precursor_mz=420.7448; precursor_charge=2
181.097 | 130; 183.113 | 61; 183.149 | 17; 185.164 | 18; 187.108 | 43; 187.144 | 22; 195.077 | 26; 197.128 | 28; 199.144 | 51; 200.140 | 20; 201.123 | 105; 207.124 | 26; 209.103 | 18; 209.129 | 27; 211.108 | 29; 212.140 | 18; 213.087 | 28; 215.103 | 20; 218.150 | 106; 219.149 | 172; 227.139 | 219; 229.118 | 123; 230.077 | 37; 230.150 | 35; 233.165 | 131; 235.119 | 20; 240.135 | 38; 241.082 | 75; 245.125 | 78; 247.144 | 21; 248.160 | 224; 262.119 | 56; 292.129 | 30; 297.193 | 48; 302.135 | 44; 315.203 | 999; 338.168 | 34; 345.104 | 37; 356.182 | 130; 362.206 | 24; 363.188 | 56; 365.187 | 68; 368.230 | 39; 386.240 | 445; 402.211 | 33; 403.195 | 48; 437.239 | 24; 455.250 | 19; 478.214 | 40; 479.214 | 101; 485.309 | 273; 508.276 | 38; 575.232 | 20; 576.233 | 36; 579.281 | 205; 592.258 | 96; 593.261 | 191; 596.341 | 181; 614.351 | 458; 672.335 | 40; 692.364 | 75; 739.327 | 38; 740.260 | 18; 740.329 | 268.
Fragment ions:
m/z 199.144: a2
m/z 200.140: y2-H2O
m/z 201.123: y2-NH3
m/z 209.129: b2-H2O
m/z 211.108: internal VE-H2O
m/z 218.150: y2
m/z 227.139: b2
m/z 229.118: internal VE
m/z 240.135: internal APA
m/z 297.193: y3-H2O
m/z 315.203: y3
m/z 338.168: b3-H2O
m/z 356.182: b3
m/z 368.230: y4-H2O
m/z 386.240: y4
m/z 437.239: b4-H2O
m/z 455.250: b4
m/z 485.309: y5
m/z 508.276: b5-H2O
m/z 596.341: y6-H2O
m/z 614.351: y6
Candidate: [Formyl]-VVEVAPAK
How sure: more likely than not, 80%
Runners-up: n/a

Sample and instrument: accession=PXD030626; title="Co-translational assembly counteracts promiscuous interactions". Sample source (organism): Saccharomyces cerevisiae. The enzyme used for digestion was trypsin. MS/MS acquired on Orbitrap Fusion Lumos. Peaks come from MaxQuant's processed lists, in which most multiply charged fragments are given as 1+.